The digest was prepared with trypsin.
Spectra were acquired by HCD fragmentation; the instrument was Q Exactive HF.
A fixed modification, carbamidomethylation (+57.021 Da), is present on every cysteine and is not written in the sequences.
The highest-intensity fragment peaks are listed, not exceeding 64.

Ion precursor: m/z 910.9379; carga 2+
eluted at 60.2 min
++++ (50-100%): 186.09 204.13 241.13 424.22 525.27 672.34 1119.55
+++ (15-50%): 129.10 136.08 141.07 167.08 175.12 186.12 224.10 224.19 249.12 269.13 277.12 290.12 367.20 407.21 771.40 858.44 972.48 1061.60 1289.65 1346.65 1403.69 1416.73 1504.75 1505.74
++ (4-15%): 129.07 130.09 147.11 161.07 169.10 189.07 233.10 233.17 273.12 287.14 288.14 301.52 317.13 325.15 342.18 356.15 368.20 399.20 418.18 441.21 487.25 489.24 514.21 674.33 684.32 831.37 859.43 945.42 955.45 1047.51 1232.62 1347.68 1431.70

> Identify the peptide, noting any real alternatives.
1) GAGMTGGGLFNSVFTGYGK, probability 0.99

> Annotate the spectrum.
129.07 is b_2; 129.10 is y_1-H2O; 130.09 is y_1-NH3; 136.08 is immonium Y; 147.11 is y_1; 161.07 is internal GM-CO; 186.09 is b_3; 186.12 is y_2-H2O; 189.07 is internal GM; 204.13 is y_2; 233.10 is internal MT; 249.12 is internal FT; 273.12 is internal TGGG; 290.12 is internal GMT; 317.13 is b_4; 367.20 is y_3; 418.18 is b_5; 424.22 is y_4; 514.21 is b_7-H2O; 525.27 is y_5; 672.34 is y_6; 684.32 is b_9-H2O; 771.40 is y_7; 858.44 is y_8; 945.42 is b_11-H2O; 955.45 is y_9-NH3; 972.48 is y_9; 1119.55 is y_10; 1232.62 is y_11; 1289.65 is y_12; 1403.69 is y_14; 1504.75 is y_15

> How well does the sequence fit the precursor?
m/z calculated: 910.9354. Resulting error: +2.7 ppm.